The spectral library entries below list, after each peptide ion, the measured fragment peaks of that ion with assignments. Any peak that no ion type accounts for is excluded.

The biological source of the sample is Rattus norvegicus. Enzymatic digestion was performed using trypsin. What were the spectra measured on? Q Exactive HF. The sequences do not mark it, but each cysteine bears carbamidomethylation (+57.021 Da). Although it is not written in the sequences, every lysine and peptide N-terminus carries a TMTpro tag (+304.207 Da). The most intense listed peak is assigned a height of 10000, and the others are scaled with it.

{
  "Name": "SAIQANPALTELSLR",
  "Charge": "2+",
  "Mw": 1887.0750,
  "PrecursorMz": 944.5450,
  "mz_values": [1888.085, 999.584, 889.507, 1312.724, 1184.665, 704.427, 463.284, 576.368, 1113.628, 1496.844, 1425.808, 392.247, 775.464, 488.320, 175.119, 1057.597, 1295.702, 305.215, 718.410, 548.373, 831.494, 986.560, 1170.681, 1096.602, 435.289],
  "intensity_values": [10000, 1299, 1204, 1094, 825, 776, 767, 741, 684, 611, 602, 584, 564, 422, 396, 285, 282, 230, 215, 213, 185, 166, 156, 152, 142],
  "ion": ["precursor", "y9", "b6", "y12", "y11", "b4", "b2", "b3", "y10", "y14", "y13", "b1", "b5", "y4", "y1", "b8", "y12-NH3", "intact tag", "y6", "a3", "y7", "b7", "b9", "y10-NH3", "a2"]
}
Estimated confidence: confident, 99%

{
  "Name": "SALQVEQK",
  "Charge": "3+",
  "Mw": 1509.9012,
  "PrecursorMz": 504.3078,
  "mz_values": [704.426, 576.368, 463.284, 451.320, 579.378, 562.352, 708.421, 392.246, 690.409, 548.373, 807.489, 676.432, 305.214, 561.369, 803.495, 435.289, 445.273, 201.123, 229.118, 932.537, 242.150, 786.468],
  "intensity_values": [10000, 9888, 9443, 6045, 3435, 3372, 3032, 1416, 1392, 1233, 1154, 1076, 1014, 1013, 953, 689, 601, 543, 451, 365, 273, 245],
  "ion": ["b4", "b3", "b2", "y1", "y2", "y2-NH3", "y3", "b1", "y3-H2O", "a3", "y4", "a4", "intact tag", "y2-H2O", "b5", "a2", "b2-H2O", "internal-VE-CO", "internal-VE", "b6", "internal-LQ", "b5-NH3"]
}
Estimated confidence: confident, 99%

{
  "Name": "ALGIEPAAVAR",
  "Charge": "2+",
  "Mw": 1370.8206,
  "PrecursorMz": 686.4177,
  "mz_values": [1371.831, 584.352, 788.484, 996.584, 883.499, 376.252, 175.119, 659.441, 546.357, 489.336, 1027.611, 956.574, 305.215, 240.134, 713.394, 348.257, 567.325, 229.130, 339.203, 826.480, 158.092, 1126.681, 677.416, 631.447, 246.156, 760.491],
  "intensity_values": [10000, 2270, 1773, 1143, 1054, 932, 878, 582, 418, 412, 342, 329, 296, 279, 264, 244, 232, 198, 158, 157, 142, 134, 118, 117, 112, 109],
  "ion": ["precursor", "y6", "b5", "y10", "y9", "b1", "y1", "b4", "b3", "b2", "b8", "b7", "intact tag", "internal-PAA", "y7", "a1", "y6-NH3", "y2-NH3", "internal-PAAV", "y8", "y1-NH3", "b9", "precursor-H2O²⁺", "a4", "y2", "a5"]
}
Estimated confidence: confident, 99%